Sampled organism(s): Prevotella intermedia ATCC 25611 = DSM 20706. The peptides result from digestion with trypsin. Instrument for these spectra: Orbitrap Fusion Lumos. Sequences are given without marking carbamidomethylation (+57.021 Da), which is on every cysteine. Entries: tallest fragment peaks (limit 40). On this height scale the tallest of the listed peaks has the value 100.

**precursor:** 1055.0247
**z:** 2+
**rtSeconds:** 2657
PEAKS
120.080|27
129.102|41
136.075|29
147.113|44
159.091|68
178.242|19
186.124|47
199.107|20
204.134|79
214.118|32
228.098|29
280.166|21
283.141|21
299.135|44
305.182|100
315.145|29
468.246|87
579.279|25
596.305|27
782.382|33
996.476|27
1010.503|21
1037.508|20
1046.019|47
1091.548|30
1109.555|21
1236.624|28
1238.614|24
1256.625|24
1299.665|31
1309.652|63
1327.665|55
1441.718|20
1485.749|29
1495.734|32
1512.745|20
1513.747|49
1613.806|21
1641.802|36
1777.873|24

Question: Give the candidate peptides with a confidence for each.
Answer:
1. EPVLNDGRDIFAWQYTGK, confident

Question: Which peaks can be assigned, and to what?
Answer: y3 = 305.182; y4 = 468.246; y2 = 204.134; imm(W) = 159.091; b12-H2O = 1309.652; b12 = 1327.665; b13 = 1513.747; precursor-H2O 2+ = 1046.019; y2-H2O = 186.124; y1 = 147.113; y1-H2O = 129.102; b14 = 1641.802; y6 = 782.382; b13-H2O = 1495.734; a12 = 1299.665; b10-H2O = 1091.548; int WQ = 315.145; a13 = 1485.749; imm(Y) = 136.075; b9 = 996.476; imm(F) = 120.080; y5 = 596.305; y5-NH3 = 579.279; b11 = 1256.625; b11-H2O = 1238.614; b10 = 1109.555; a14 = 1613.806; a2 = 199.107; y12 = 1441.718

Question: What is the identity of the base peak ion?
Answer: It is y3 at m/z 305.182: the last 3 residues (TGK), charge 1+.

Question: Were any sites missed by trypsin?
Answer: After R8; 1 in total.

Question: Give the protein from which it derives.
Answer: Glycosyl hydrolase family 25 (CTM46_07125, A0A1P8JKR8), residues 188 to 205 (shared; other genes: 3).

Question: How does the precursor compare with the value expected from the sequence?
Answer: A theoretical m/z of 1055.0236 puts the error at +1.0 ppm.